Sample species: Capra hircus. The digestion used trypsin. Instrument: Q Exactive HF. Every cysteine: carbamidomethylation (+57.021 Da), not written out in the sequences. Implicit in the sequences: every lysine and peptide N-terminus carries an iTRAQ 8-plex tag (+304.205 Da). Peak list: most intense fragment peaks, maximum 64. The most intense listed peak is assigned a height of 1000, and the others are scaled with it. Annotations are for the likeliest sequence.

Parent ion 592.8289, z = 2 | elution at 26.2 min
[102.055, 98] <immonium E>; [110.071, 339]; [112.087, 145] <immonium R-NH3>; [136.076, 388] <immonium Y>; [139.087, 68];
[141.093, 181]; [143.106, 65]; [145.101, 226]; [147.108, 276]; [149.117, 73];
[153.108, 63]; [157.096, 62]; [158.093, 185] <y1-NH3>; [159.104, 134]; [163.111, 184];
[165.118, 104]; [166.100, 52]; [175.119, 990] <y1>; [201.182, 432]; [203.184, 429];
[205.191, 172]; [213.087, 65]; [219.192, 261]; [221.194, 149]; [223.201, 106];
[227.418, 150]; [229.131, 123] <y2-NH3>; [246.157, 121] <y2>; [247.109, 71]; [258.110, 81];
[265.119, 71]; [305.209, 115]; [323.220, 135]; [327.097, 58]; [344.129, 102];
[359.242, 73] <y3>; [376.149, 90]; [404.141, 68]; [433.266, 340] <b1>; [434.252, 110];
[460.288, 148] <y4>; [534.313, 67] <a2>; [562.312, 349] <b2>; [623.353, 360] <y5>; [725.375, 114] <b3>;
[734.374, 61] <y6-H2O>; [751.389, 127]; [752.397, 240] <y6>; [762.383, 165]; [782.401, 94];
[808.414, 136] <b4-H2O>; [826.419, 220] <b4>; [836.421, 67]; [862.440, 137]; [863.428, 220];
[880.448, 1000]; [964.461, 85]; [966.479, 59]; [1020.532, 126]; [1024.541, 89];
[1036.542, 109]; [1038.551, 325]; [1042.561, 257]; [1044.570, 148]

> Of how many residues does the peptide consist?
Length: 7 residues.

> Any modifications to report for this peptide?
No reportable modification.

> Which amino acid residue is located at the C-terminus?
Arginine, i.e. R.

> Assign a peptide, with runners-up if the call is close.
1) QEYTIAR (99%)

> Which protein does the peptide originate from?
Receptor tyrosine kinase like orphan receptor 2 (A0A8C2RYZ9), residues 263 to 269; it is shared, with other genes numbering 1.

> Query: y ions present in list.
y1, y2, y3, y4, y5 and y6.

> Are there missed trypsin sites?
It has none.